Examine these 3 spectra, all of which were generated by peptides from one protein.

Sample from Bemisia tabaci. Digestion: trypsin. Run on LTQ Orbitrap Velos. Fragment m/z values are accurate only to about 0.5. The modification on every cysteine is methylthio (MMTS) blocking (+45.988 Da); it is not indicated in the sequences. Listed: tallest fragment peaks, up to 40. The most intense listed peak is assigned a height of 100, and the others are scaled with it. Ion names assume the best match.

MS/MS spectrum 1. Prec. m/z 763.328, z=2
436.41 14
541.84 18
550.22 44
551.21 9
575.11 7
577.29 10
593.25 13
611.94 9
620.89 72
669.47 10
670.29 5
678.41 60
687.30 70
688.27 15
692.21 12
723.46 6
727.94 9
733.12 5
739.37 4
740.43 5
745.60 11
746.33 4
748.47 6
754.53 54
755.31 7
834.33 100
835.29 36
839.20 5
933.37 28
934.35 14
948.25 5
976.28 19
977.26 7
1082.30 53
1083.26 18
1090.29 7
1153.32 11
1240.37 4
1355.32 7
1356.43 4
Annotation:
y4: 436.41
y5: 550.22
y6: 687.30
y7: 834.33
y8: 933.37
y9: 1082.30
y9++: 541.84
y10: 1153.32
y10++: 577.29
y11: 1240.37
y11++: 620.89
y12: 1355.32
y12++: 678.41
y13++: 727.94
b6: 593.25
b7: 692.21
b8: 839.20
b9: 976.28
b10: 1090.29
y11-H2O++: 611.94
b6-H2O: 575.11
a9: 948.25
y12-H2O++ or y6-H2O: 669.47
p-H2O++: 754.53
y5 isotope: 551.21
y6 isotope: 688.27
y7 isotope: 835.29
y8 isotope: 934.35
b9 isotope: 977.26
y9 isotope: 1083.26
y12 isotope: 1356.43
Likeliest peptide: AVDSACVFHNSSSR
Conf.: confident, 99%

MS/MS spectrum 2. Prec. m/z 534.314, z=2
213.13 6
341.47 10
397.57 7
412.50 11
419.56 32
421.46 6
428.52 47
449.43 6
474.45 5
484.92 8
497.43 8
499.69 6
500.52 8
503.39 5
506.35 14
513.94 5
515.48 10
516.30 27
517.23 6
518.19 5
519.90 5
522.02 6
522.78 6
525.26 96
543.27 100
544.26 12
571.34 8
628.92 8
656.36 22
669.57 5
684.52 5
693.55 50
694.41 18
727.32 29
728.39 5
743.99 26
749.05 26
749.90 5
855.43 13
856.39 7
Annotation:
y5: 543.27
y6: 656.36
y7: 727.32
y8: 855.43
y8++: 428.52
y9++: 484.92
b2: 213.13
b3: 341.47
b4: 412.50
b7: 693.55
y5 isotope: 544.26
b7 isotope: 694.41
y7 isotope: 728.39
y8 isotope: 856.39
Likeliest peptide: VLQALPAEAR
Conf.: confident, 99%

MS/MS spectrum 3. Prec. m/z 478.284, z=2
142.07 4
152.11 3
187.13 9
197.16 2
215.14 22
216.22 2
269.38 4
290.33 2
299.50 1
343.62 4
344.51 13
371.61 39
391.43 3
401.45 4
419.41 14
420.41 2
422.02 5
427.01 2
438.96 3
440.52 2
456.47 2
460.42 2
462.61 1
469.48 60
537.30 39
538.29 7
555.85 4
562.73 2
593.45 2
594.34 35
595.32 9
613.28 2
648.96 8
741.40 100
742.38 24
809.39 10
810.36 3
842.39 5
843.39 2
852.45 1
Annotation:
y5: 537.30
y5++: 269.38
y6: 594.34
y7: 741.40
y7++: 371.61
y8: 842.39
b2: 215.14
b4: 419.41
b6: 613.28
b8: 809.39
a2: 187.13
p-H2O++: 469.48
b4 isotope: 420.41
y5 isotope: 538.29
y7 isotope: 742.38
b8 isotope: 810.36
y8 isotope: 843.39
Likeliest peptide: LTFGPPPVK
Conf.: confident, 99%

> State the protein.
Delta-1-pyrroline-5-carboxylate synthase (BEMITA_LOCUS339, A0A9N9ZZY5).

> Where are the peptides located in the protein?
VLQALPAEAR (387-396), LTFGPPPVK (666-674), AVDSACVFHNSSSR (725-738).

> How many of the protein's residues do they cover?
4% coverage, from 33 of 802 residues.